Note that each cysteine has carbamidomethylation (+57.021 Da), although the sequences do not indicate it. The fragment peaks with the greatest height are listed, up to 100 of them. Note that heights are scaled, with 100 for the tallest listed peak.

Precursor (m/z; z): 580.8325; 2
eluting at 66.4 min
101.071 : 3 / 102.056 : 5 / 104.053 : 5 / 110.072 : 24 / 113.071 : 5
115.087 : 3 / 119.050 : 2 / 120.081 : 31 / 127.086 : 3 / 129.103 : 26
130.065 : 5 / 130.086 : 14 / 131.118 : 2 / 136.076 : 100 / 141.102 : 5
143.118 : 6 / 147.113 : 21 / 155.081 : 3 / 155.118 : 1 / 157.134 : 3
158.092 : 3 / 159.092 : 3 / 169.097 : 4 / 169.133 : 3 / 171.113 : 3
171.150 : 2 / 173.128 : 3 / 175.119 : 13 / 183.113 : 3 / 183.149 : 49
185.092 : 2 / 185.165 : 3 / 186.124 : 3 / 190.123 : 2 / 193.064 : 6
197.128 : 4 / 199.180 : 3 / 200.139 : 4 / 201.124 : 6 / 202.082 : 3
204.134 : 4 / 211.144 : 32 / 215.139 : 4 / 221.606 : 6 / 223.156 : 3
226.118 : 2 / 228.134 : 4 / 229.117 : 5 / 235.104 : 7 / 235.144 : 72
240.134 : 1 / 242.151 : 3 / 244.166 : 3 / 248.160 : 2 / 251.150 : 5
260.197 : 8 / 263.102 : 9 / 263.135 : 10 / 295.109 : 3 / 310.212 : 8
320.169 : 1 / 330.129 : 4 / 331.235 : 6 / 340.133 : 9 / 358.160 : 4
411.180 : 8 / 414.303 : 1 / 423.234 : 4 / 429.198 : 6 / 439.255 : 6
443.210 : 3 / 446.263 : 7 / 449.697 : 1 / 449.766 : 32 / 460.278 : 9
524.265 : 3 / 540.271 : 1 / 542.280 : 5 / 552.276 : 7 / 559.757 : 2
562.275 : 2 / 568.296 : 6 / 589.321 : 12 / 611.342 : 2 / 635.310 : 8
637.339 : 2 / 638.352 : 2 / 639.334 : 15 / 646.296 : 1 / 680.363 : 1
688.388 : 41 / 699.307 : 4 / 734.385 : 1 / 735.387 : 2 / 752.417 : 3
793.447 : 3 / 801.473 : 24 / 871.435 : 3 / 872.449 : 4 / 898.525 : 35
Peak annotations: 102.056 Imm-E, 129.103 y1-H2O, 130.086 y1-NH3, 136.076 Imm-Y, 147.113 y1, 169.133 int(VP-CO), 183.149 int(PL-CO), 197.128 int(VP), 201.124 int(VE-CO), 211.144 int(PL), 229.117 int(VE), 235.144 a2, 260.197 y2, 310.212 int(VPL), 330.129 int(EEA), 331.235 y3, 358.160 int(VEE), 429.198 int(VEEA), 439.255 int(PLVE), 449.766 y8^2, 460.278 y4, 568.296 int(PLVEE), 589.321 y5, 639.334 int(PLVEEA), 688.388 y6, 801.473 y7, 898.525 y8
First choice: YVPLVEEALK
Confidence in the match: high, 99%
Alternative assignments: none found
PTMs: none
Mass error: +1.4 ppm
Backbone bonds with an ion: 8 of 9
Source protein: Acyl-CoA synthetase short-chain family member 3, mitochondrial (ACSS3, Q9H6R3)
Location: 234-243
Organism: Homo sapiens
Observed mass: 1159.650 Da

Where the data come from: Organism: Homo sapiens. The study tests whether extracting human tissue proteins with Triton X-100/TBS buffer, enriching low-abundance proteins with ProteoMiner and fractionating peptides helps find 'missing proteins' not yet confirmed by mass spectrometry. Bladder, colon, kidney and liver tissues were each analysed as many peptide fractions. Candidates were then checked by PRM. Conditions of this sample: material: liver tissue; method: LC-MS/MS, Q Exactive HF. Precursors were fragmented using HCD.